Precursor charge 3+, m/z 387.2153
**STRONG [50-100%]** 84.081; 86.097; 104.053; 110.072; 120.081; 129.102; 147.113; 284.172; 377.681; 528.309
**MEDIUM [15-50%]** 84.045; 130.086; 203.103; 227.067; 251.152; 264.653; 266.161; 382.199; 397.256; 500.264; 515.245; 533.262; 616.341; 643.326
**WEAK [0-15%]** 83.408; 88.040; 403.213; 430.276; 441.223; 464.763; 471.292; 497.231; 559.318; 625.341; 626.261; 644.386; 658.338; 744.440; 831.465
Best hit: KESTSVGPQVK (90%)
Elemental formula: C49H86N14O18; Theoretical neutral mass: 1158.6245 Da; Taxon: Mus musculus; Neutral mass: 1158.624 Da; Order taken from the database: K1-S5, P8-V10
Peak assignments:
147.113	y1+
471.292	y4+
528.309	y5+
533.262	b5+
129.102	y1-H2O+
130.086	y1-NH3+
515.245	b5-H2O+
84.045	imm. E-H2O
84.081	imm. K-NH3

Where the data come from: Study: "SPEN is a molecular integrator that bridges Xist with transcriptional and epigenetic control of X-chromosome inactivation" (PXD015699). Species sampled: Mus musculus. Recorded for this sample: material: nuclear extract; extract: GFP-trap immunoprecipitate. Cleaved with trypsin. The mass spectrometer used was Q Exactive HF-X, with HCD as the fragmentation method.